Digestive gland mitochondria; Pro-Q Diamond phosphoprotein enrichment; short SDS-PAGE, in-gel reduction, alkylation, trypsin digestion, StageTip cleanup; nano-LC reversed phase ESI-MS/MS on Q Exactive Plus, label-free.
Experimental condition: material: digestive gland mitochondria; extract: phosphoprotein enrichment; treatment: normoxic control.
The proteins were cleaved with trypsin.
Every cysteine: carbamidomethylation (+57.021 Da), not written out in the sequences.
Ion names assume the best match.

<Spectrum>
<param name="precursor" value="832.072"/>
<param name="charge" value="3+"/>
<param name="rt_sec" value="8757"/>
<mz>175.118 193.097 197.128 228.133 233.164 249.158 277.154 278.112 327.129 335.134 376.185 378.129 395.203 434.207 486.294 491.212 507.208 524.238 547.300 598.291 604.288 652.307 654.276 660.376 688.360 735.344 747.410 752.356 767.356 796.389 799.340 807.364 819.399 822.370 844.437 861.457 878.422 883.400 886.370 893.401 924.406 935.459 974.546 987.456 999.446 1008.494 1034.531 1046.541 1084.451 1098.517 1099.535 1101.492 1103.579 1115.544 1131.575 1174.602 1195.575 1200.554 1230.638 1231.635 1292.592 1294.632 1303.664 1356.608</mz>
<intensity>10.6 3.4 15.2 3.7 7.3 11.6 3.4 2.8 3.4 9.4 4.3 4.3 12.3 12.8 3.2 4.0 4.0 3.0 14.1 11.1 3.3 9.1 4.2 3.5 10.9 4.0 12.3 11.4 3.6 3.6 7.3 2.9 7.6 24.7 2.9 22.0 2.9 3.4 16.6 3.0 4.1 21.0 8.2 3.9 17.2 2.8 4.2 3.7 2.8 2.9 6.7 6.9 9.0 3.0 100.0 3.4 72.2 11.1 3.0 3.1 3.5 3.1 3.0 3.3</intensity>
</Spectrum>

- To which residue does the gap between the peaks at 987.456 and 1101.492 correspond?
  For a gap of 114.036, the match is asparagine (N), with residue mass 114.043.

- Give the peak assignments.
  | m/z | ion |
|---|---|
| 175.12 | y1 +R |
| 395.20 | y3 +GY |
| 524.24 | y4 +E |
| 652.31 | y5 +Q |
| 799.34 | y6 +M[Oxidation] |
| 886.37 | y7 +S |
| 999.45 | y8 +L |
| 1098.52 | y9 +V |
| 1195.58 | y10 +P |
| 598.29 | y10^2 |
| 1294.63 | y11 +V |
| 277.15 | b2 +YL |
| 507.21 | b4 +DD |
| 654.28 | b5 +F |
| 767.36 | b6 +I |
| 987.46 | b8 +GY |
| 1101.49 | b9 +N |
| 1200.55 | b10 +V |
| 735.34 | y6-64 |
| 822.37 | y7-64 |
| 935.46 | y8-64 |
| 1034.53 | y9-64 |
| 1131.58 | y10-64 |
| 1230.64 | y11-64 |
| 688.36 | y12-18^2 |
| 1084.45 | b9-17 |
| 249.16 | a2 |
| 335.13 | int GYN |
| 376.19 | int DFI |
| 378.13 | int DDF |
| 491.21 | int LDDF |
| 1231.64 | y11-64 13C |

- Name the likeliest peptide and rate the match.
  YLDDFIGYNVVPVLSM[Oxidation]QEGYR
Certainty: 99%
Competing matches: nothing close

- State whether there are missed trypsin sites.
  Count: 0.

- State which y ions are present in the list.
  y1, y3, y4, y5, y6, y7, y8, y9, y10 and y11.

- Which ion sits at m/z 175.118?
  The peak at m/z 175.118 comes from y1, that is, the last residue (R), charge 1+.

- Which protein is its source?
  Phosphoinositide phospholipase C (MEDL_26994, A0A8S3RXM7), residues 554 to 574; number of other genes with the same peptide: 1.